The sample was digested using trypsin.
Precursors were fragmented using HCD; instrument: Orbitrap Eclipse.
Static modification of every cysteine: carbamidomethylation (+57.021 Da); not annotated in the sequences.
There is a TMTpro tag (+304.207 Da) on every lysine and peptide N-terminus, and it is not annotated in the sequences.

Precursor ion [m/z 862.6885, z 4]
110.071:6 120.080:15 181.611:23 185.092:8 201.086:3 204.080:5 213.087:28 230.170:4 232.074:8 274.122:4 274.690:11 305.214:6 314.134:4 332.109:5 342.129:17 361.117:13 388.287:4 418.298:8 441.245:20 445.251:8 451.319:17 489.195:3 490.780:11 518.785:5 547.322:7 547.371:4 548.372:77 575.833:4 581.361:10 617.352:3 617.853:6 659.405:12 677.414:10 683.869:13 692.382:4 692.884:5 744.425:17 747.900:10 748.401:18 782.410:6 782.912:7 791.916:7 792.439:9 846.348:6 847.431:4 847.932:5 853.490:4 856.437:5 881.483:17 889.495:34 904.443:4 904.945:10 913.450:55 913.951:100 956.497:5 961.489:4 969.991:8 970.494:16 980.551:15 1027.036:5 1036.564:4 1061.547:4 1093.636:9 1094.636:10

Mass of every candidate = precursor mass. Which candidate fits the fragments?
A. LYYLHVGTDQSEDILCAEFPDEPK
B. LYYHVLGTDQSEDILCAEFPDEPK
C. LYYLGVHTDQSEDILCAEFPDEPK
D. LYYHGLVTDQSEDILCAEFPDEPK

B fits best. Counting the matched b and y ions gives 19 for A, 23 for B, 17 for C and 19 for D.

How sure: 0.99
Identified fragments: 913.951 (b13^2+ iso1); 548.372 (y2); 913.450 (b13^2+); 889.495 (y5); 213.087 (internal-PD); 441.245 (b4^2+); 881.483 (b4); 744.425 (b3); 451.319 (y1); 342.129 (internal-PDE); 970.494 (b14^2+ iso1); 120.080 (Imm-F); 980.551 (b5); 361.117 (internal-CAE); 683.869 (b9^2+); 659.405 (y3-H2O); 274.690 (y2^2+); 490.780 (b5^2+); 581.361 (b2); 677.414 (y3); 747.900 (b10^2+); 1094.636 (b6 iso1); 792.439 (y4); 1093.636 (b6); 445.251 (y5^2+); 418.298 (b1); 232.074 (internal-CA); 969.991 (b14^2+); 185.092 (internal-PD-CO); 547.322 (b6^2+); 782.912 (b11-H2O^2+ iso1); 305.214 (whole tag); 110.071 (Imm-H); 782.410 (b11-H2O^2+); 204.080 (internal-CA-CO); 518.785 (y6^2+); 332.109 (internal-SED); 847.932 (b12-NH3^2+ iso1); 274.122 (internal-LC); 904.443 (b13-H2O^2+); 853.490 (a4); 847.431 (b12-NH3^2+); 575.833 (b7^2+); 1036.564 (y6); 201.086 (internal-AE); 617.352 (b8-H2O^2+); 489.195 (internal-EFPD)